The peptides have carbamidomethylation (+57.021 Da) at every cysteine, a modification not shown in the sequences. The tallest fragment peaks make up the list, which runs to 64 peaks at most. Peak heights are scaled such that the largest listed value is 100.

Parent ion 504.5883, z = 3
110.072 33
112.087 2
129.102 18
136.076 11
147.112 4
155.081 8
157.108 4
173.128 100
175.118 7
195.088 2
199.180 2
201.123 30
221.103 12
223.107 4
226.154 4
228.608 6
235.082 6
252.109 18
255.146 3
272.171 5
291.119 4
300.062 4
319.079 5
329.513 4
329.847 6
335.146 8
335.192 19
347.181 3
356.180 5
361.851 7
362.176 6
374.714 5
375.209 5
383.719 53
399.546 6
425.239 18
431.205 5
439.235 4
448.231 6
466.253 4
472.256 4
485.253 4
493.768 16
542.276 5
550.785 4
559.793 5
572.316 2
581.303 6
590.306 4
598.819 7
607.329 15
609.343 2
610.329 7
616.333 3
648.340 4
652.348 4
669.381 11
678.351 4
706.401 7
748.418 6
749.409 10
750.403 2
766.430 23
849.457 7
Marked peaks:
110.072: immonium H
112.087: immonium R-NH3
157.108: y1-H2O
173.128: a2
175.118: y1
201.123: b2
252.109: internal-NH
255.146: y2-NH3
272.171: y2
319.079: internal-HT(+79.97)
335.192: y6++
374.714: y7-H2O++
375.209: y7-NH3++
383.719: y7++
425.239: y8-H3PO4++
493.768: y9-H3PO4++
550.785: y10-H3PO4++
607.329: y11-H3PO4++
648.340: b6-H3PO4
652.348: y6-NH3
669.381: y6
748.418: y7-H2O
749.409: y7-NH3
766.430: y7
Rank 1: SLLNHT(+79.97)PPSGRPR 0.99
Modified residues: phosphorylation on T6
Elemental formula: C61H103N22O21P
Intensity explained: 64%
Species: Homo sapiens
Observed mass: 1510.743 Da

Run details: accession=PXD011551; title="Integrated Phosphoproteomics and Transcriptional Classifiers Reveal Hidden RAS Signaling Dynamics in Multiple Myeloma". The sample comes from Homo sapiens. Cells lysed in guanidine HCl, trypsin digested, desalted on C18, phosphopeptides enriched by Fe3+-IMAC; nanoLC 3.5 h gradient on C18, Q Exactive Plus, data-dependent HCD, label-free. Conditions of this sample: health: multiple myeloma; strain: AMO-1; extract: phosphopeptide enrichment (Fe3+-IMAC). Digestion enzyme: trypsin. Instrument used: Q Exactive Plus. Fragmentation used: HCD.